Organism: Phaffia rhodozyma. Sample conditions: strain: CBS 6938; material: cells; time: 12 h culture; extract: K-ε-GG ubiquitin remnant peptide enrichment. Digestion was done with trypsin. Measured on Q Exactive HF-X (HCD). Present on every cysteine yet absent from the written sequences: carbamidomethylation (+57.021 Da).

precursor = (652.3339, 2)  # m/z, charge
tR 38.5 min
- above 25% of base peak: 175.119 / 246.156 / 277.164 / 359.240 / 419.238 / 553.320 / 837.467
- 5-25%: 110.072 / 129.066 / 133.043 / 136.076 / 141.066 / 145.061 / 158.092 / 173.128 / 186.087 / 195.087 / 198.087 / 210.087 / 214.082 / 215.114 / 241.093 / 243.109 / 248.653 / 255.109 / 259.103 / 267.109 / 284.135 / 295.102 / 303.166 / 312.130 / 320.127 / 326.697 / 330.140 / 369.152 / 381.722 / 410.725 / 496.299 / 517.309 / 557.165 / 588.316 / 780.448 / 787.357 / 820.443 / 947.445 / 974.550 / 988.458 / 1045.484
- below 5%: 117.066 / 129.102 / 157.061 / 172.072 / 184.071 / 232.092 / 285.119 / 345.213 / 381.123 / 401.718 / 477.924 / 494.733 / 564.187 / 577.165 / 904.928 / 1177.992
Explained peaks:
175.119: y1
246.156: y2
359.240: y3
517.309: y5
947.445: y9
787.357: b7
158.092: y1-NH3
173.128: a2
Possible peptides:
* SLRDEADASLAR (0.90)
Molecular formula: C52H90N18O21
Theoretical neutral mass: 1302.6528 Da
Precursor error: +0.3 ppm
Explained intensity: 18%
Bond coverage: 5 of 11
From protein: Actin filament-coating protein tropomyosin (A0A0F7SF62)
Protein's organism: Phaffia rhodozyma